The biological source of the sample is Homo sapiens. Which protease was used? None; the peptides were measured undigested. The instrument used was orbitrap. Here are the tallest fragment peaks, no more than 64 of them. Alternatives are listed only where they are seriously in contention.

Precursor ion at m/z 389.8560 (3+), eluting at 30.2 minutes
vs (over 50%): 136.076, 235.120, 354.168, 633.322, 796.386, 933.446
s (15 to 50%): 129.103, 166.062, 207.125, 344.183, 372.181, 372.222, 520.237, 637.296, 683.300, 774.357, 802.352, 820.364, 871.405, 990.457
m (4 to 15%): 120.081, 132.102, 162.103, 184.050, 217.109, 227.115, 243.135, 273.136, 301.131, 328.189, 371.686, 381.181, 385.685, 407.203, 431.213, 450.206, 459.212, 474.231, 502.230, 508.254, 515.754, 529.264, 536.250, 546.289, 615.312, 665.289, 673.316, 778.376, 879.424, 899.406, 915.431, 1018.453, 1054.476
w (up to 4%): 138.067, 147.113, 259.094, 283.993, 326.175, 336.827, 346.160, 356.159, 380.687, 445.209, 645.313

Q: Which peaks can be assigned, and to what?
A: y1 (132.102), imm Y (136.076), a2 (207.125), b2-18 (217.109), b2 (235.120), y2-18 (243.135), int EE (259.094), int HY-28 (273.136), int HY (301.131), a3 (344.183), b3-18 (354.168), b3 (372.181), b6-18(2+) (380.687), b6-17(2+) (381.181), int YSR (407.203), b7-18(2+) (445.209), int SREE (502.230), y8(2+) (515.754), y4-17 (529.264), int YSRE (536.250), y4 (546.289), y5-18 (615.312), y5 (633.322), b6 (778.376), y6 (796.386), y7-18 (915.431), y7 (933.446), b8-18 (1018.453)

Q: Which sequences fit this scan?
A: HPHYSREEL, secure

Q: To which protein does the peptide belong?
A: Protein EURL homolog (EURL, Q9NYK6), residues 214 to 222.

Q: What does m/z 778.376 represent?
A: The m/z 778.376 peak is b6, meaning the first 6 residues (HPHYSR), charge 1+.

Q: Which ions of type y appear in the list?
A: y1, y4, y5, y6, y7 and y8.

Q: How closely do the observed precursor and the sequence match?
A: That is an error of -0.6 ppm, since the calculated m/z is 389.8562.